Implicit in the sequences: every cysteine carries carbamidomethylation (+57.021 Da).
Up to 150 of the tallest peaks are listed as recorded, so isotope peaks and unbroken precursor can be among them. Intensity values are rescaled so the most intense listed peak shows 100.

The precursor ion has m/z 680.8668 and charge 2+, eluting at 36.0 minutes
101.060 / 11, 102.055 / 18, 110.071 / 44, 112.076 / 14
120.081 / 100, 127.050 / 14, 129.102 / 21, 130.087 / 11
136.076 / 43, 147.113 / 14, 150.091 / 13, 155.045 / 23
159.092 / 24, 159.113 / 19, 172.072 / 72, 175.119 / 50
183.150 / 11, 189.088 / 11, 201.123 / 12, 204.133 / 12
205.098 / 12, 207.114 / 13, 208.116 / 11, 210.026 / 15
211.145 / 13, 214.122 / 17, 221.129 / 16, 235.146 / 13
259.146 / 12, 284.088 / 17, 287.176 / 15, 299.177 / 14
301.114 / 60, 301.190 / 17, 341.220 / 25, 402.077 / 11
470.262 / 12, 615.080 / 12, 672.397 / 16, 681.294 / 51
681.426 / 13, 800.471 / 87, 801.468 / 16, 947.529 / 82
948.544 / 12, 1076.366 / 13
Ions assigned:
m/z 120.08: imm(F)
m/z 800.47: y8
m/z 947.53: y9
m/z 172.07: b2
m/z 301.11: b3
m/z 175.12: y1
m/z 155.05: b2-NH3
m/z 102.06: imm(E)
m/z 284.09: b3-NH3
m/z 672.40: y6
m/z 801.47: y8 M+1
m/z 205.10: FG internal
Best hit: GNELFGAAEIIAR
Confidence: secure
Modifications: none | Calculated mass: 1359.7147 Da | Matched intensity: 49% | Cleavages seen: 6 of 12 | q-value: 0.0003 | Order not fixed by the main ion series: G1-N2, G6-A7, A8-A12

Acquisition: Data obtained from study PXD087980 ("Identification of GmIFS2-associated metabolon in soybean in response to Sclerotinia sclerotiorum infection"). The sample was obtained from Glycine max. Recorded for this sample: strain: Williams 82; material: stem; genotype: GmIFS2-YFP transgenic; treatment: Sclerotinia sclerotiorum infection; extract: anti-GFP co-immunoprecipitation. Proteolysis was carried out with trypsin. The peptides were measured on Q Exactive.